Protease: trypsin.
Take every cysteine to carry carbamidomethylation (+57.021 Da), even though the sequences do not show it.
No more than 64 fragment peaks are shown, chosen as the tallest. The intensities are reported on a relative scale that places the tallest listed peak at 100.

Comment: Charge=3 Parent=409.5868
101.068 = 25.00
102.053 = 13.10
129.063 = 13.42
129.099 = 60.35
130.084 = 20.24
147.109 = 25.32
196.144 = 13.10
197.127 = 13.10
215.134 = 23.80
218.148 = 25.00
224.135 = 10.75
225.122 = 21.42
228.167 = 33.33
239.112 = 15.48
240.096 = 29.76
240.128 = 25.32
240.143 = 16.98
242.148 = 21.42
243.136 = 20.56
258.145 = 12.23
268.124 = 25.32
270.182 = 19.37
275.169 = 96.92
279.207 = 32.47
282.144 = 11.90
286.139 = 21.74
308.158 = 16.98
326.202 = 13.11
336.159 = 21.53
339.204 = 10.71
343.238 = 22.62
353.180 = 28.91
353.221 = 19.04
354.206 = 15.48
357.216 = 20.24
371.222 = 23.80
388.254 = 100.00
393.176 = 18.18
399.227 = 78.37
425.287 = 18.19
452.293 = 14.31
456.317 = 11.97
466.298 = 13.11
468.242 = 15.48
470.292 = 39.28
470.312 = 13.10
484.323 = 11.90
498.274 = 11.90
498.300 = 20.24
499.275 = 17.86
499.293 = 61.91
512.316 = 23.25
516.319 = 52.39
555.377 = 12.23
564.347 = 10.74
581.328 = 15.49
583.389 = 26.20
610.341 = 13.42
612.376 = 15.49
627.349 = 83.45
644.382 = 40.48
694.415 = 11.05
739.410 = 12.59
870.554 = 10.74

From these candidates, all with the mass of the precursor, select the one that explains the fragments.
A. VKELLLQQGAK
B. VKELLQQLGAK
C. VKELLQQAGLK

Best fit: B
Matched fragment ions of the b and y series: 9 for A, 11 for B and 9 for C.

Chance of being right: 99%
Fragment assignments: y(4) (388.254), y(3) (275.169), y(6)-NH3 (627.349), y(5)-NH3 (499.293), y(5) (516.319), y(6) (644.382), b(4) (470.292), b(2) (228.167), b(5) (583.389), y(2) (218.148), y(4)-NH3 (371.222), internal EL (243.136), y(1)-NH3 (130.084), b(3) (357.216), b(4)-H2O (452.293), y(3)-NH3 (258.145), b(6)-NH3 (694.415), y(10)²⁺ (564.347), y(8) (870.554), b(3)-H2O (339.204)